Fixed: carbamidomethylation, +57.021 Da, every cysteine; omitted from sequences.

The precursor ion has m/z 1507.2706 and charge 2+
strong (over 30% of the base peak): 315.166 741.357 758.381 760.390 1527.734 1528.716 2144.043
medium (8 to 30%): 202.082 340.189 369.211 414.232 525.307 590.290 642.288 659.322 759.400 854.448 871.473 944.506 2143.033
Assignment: SNLVGMGVIPLEYLPGENADALGLTGQER, probability 90%
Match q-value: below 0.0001
From protein: Cytoplasmic aconitate hydratase (ACO1, P21399)
Protein positions: 806-834
Stretches of unproven order: S1-N2, G5-G7, P10-L14, P15-D20, A21-L22, G23-L24, T25-R29
Fragment ions: 202.08 (b2), 315.17 (b3), 414.23 (b4), 590.29 (y5), 642.29 (b7-17), 659.32 (b7), 741.36 (b8-17), 758.38 (b8), 760.39 (y7), 854.45 (b9-17), 871.47 (b9), 944.51 (y9), 1527.73 (y15), 2143.03 (y20), 2144.04 (y20 isotope)

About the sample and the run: Derived from Homo sapiens. Sample details: strain: U2OS; material: cells. Enzyme: trypsin. Spectrometer: Q Exactive.